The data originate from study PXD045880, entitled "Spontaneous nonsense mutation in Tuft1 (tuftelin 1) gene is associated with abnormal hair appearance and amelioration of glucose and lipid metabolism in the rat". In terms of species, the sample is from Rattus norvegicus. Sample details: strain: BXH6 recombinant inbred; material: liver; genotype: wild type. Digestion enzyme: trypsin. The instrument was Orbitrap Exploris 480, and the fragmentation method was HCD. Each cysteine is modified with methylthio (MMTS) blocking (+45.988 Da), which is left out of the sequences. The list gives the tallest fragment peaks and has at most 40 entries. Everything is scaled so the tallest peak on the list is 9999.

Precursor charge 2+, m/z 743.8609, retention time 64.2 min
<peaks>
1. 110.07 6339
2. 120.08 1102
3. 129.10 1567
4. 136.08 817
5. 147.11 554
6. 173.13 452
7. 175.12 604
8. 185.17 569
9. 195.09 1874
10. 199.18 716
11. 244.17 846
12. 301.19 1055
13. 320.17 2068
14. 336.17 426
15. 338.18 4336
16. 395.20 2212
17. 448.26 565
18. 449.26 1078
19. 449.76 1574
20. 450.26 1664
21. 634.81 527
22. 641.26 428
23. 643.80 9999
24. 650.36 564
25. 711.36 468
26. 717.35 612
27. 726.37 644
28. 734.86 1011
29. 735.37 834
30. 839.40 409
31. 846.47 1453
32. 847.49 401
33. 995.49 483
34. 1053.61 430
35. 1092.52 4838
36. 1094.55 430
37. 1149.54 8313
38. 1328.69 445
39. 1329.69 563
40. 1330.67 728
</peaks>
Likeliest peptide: SLHGPCPVTTFGPK 99%
Modifications: only the fixed ones; Formula: C66H103N17O18S2; Precursor error: -2.4 ppm; Intensity explained: 79%; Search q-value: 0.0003; Source protein: NAD kinase (Nadk, A0A8I6AFT7); Residues: 96-109; Protein's organism: Rattus norvegicus; Order not shown by the fragments: S1-L2, P7-V8
Ion assignments: {"147.11": "y1", "244.17": "y2", "301.19": "y3", "448.26": "y4", "650.36": "y6", "846.47": "y8", "995.49": "y9", "1092.52": "y10", "1149.54": "y11", "643.80": "y12²⁺", "338.18": "b3", "395.20": "b4", "641.26": "b6", "129.10": "y1-H2O", "634.81": "y12-H2O²⁺", "320.17": "b3-H2O", "173.13": "a2", "734.86": "p-H2O²⁺", "195.09": "internal HG", "110.07": "H immonium", "120.08": "F immonium"}